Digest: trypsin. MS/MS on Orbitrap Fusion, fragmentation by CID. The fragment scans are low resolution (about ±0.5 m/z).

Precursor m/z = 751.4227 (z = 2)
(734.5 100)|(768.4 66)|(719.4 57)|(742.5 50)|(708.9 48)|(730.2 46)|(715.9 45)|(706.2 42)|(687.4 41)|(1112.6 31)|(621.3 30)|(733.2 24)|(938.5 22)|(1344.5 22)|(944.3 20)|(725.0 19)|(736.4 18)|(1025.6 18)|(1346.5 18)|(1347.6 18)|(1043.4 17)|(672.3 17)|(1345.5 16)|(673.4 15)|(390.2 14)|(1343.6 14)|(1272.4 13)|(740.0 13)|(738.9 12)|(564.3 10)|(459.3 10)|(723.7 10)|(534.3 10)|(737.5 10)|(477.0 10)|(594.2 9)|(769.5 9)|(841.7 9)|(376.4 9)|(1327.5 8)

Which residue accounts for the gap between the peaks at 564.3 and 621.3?
The gap is 57.0, which matches glycine (G), residue mass 57.0.

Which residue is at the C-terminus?
R, arginine.

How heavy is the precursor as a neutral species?
Multiplying (m/z − 1.00728) by 2 gives a neutral mass of 1500.831 Da.

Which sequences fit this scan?
[+229.1629]-C[+57.0215]SSGIPLVGNLR [firm, 99%]

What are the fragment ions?
390.2 b1, 459.3 y4, 477.0 b2, 564.3 b3, 621.3 b4, 734.5 b5, 742.5 precursor-18^2+, 768.4 y7, 769.5 y7 isotope, 938.5 y9, 944.3 b7, 1025.6 y10, 1043.4 b8, 1112.6 y11, 1327.5 b11

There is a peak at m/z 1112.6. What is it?
The peak at m/z 1112.6 is the ion y11, which here means the last 11 residues (SSGIPLVGNLR), charge 1+.

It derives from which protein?
Probable E3 ubiquitin-protein ligase HERC1 (HERC1, Q15751), residues 1941 to 1952.

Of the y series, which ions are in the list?
y4, y7, y9, y10 and y11.